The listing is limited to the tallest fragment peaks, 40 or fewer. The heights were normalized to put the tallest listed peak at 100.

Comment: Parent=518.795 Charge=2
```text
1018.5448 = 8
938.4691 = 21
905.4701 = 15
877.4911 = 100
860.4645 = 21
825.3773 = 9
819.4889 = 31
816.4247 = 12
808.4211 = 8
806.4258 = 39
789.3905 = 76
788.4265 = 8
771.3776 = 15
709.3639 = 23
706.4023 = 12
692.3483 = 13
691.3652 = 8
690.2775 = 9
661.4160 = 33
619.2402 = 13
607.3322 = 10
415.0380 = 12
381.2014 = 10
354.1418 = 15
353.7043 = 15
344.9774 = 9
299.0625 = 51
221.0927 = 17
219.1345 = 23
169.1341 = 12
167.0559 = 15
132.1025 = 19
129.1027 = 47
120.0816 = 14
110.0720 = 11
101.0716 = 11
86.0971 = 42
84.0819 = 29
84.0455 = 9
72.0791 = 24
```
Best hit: SEHLKNPVI
Posterior probability: 99%
Formula: C46H77N13O14; Calculated mass: 1035.5713 Da; Backbone bonds with an ion: 4 of 8; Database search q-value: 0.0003; Protein match: Stress-induced-phosphoprotein 1 (STIP1, P31948); Organism: Homo sapiens; Measured neutral mass: 1035.575 Da; Residues whose order the peaks leave open: S1-H3, L4-N6
Peaks accounted for: 72.0791: imm. V, 84.0455: imm. E-H2O, 84.0819: imm. K-NH3, 86.0971: imm. L/I, 110.0720: imm. H, 132.1025: y1, 354.1418: b3, 709.3639: b6, 789.3905: b7-NH3, 806.4258: b7

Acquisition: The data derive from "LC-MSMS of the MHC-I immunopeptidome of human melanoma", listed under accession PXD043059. The biological source of the sample is Homo sapiens. Sample details: extract: MHC class I immunoprecipitated peptides. No enzymatic digestion preceded the measurement of these peptides. The measurements were made on orbitrap.